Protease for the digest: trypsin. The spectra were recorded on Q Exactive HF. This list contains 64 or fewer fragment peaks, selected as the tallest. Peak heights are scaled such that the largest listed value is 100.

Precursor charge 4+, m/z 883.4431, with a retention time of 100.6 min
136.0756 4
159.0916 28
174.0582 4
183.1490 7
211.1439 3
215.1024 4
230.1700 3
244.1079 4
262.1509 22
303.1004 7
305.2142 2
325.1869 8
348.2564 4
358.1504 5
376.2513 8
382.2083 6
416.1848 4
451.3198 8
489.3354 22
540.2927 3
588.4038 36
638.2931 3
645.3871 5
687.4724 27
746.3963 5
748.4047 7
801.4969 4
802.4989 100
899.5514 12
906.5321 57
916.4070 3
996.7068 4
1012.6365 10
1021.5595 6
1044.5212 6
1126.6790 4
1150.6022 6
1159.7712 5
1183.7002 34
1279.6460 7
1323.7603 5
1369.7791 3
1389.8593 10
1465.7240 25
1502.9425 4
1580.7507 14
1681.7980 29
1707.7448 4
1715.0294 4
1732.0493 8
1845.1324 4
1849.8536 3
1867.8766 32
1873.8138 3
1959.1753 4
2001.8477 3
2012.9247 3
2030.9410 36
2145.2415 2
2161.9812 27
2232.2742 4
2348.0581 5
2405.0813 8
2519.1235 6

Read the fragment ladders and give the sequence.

In neutral form, the 4+ precursor at m/z 883.4431 has a mass of 3529.743 Da.

y ions: C-terminus first, starting mass water plus a proton (19.018):
y2 262.1509: +243.1331 = a gap, perhaps R + S
y? 906.5321: +644.3812 = residues not identified by this step
y? 1021.5595: +115.0274 = D
y? 1150.6022: +129.0427 = E
y? 1279.6460: +129.0438 = E
y? 1465.7240: +186.0780 = W
y? 1580.7507: +115.0267 = D
y? 1681.7980: +101.0473 = T
y? 1867.8766: +186.0786 = W
y? 2030.9410: +163.0644 = Y
y? 2161.9812: +131.0402 = M
y? 2348.0581: +186.0769 = W
y? 2405.0813: +57.0232 = G
y? 2519.1235: +114.0422 = N
Final y -> MH+: 1011.63 = residues not identified by this step

b series, N-terminal residue first, counted from a proton (1.007):
b1 376.2513: +375.2440 = A with the terminal +304.21
b2 489.3354: +113.0841 = L/I
b3 588.4038: +99.0684 = V
b4 687.4724: +99.0686 = V
b5 802.4989: +115.0265 = D
b6 899.5514: +97.0525 = P
b7 1012.6365: +113.0851 = L/I
b8 1126.6790: +114.0425 = N
b9 1183.7002: +57.0212 = G
b10 1369.7791: +186.0789 = W

Putting the steps together: [TMTpro]-ALVVDPLNGWMYWTDWEED[644.3812][243.1331]. This is not a full sequence. Mass does not tell L from I, so L stands for either.

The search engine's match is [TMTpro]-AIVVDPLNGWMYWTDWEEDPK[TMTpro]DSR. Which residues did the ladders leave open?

- PK[TMTpro]D: calculated 644.382, observed 644.3812
- SR: calculated 243.133, observed 243.1331
The peptide's calculated mass is 3529.747 Da.

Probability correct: 0.99
Fragment assignments:
136.0756: imm. Y
159.0916: imm. W
183.1490: int. PL-CO
211.1439: int. PL
215.1024: int. VD
244.1079: int. GW
262.1509: y2
305.2142: cleaved tag
325.1869: int. PLN
348.2564: a1
358.1504: int. NGW
376.2513: b1
382.2083: int. PLNG
489.3354: b2
588.4038: b3
645.3871: int. DPK[TMTpro]
687.4724: b4
802.4989: b5
899.5514: b6
906.5321: y5
1012.6365: b7
1021.5595: y6
1126.6790: b8
1150.6022: y7
1183.7002: b9
1279.6460: y8
1369.7791: b10
1465.7240: y9
1580.7507: y10
1681.7980: y11
1849.8536: y12-H2O
1867.8766: y12
2012.9247: y13-H2O
2030.9410: y13
2161.9812: y14
2348.0581: y15
2405.0813: y16
2519.1235: y17